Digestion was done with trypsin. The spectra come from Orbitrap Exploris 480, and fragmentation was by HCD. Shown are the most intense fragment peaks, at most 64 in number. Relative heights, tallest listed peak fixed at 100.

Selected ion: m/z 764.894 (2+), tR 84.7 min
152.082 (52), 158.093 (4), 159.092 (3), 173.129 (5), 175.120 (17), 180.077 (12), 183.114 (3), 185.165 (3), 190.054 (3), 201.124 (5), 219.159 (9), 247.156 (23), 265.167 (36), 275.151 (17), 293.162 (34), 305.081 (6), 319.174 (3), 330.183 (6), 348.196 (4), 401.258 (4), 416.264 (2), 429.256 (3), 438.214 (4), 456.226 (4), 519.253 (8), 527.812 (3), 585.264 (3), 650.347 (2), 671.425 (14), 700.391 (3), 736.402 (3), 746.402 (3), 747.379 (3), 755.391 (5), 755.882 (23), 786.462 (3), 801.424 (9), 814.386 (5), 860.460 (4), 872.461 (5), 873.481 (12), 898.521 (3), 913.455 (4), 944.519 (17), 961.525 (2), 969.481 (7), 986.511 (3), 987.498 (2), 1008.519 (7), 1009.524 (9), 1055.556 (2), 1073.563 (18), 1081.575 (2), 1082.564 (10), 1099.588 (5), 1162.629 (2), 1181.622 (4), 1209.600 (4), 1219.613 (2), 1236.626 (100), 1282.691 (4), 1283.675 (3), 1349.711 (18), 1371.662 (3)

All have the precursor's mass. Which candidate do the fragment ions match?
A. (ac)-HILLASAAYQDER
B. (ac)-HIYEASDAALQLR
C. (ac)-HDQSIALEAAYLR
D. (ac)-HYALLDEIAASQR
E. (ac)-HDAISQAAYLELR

The answer is B, (ac)-HIYEASDAALQLR. Matched b and y ions stand at 5 for A, 12 for B, 3 for C, 3 for D and 3 for E.

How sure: fairly high, 85%
Peak assignments: y1 at 175.120, y3 at 416.264, y6 at 671.425, y8 at 873.481, y9 at 944.519, y10 at 1073.563, y11 at 1236.626, y12 at 1349.711, b1 at 180.077, b2 at 293.162, b3 at 456.226, b4 at 585.264, y1-NH3 at 158.093, y10-H2O at 1055.556, b2-H2O at 275.151, b3-H2O at 438.214, a1 at 152.082, a2 at 265.167, parent-H2O++ at 755.882